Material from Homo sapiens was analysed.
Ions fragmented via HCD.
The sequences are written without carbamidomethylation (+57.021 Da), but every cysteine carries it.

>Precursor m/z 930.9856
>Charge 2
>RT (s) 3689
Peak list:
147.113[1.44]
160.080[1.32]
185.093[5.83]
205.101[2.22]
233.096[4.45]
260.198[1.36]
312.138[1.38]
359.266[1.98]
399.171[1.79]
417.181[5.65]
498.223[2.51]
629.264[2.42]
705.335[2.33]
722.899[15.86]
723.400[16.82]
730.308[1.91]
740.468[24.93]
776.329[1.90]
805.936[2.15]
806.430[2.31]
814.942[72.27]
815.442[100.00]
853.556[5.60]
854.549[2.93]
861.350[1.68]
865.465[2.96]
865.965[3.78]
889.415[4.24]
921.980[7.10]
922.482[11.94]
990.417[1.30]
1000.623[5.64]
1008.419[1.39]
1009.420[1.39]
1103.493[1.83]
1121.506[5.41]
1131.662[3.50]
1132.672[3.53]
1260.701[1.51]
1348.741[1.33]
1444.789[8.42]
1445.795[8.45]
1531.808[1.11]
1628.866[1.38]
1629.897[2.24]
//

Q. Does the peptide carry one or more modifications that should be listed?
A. No modification to report.

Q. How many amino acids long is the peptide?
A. It has 17 residues.

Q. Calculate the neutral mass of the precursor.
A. (m/z − 1.00728) × 2 = 1859.957 Da.

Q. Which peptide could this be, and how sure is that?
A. MTPSPSEMFIPANVVLK
Assignment confidence: 0.99

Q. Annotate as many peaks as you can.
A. 147.113 (y1); 185.093 (int. PS); 205.101 (a2); 233.096 (b2); 260.198 (y2); 312.138 (b3-18); 359.266 (y3); 399.171 (b4-18); 417.181 (b4); 498.223 (int. PSPSE); 629.264 (int. PSPSEM); 722.899 (y13^2+); 723.400 (y13^2+ isotope); 730.308 (b7); 740.468 (y7); 805.936 (y15-18^2+); 806.430 (y15-17^2+); 814.942 (y15^2+); 815.442 (y15^2+ isotope); 853.556 (y8); 861.350 (b8); 865.465 (y16^2+); 865.965 (y16^2+ isotope); 921.980 (precursor-18^2+); 922.482 (precursor-18^2+ isotope); 990.417 (b9-18); 1000.623 (y9); 1008.419 (b9); 1009.420 (b9 isotope); 1103.493 (b10-18); 1121.506 (b10); 1131.662 (y10); 1132.672 (y10 isotope); 1260.701 (y11); 1444.789 (y13); 1445.795 (y13 isotope); 1628.866 (y15)

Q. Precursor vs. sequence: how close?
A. Calculated m/z: 930.9835; error: +2.2 ppm.

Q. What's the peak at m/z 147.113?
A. m/z 147.113: y1, the last residue (K), charge 1+.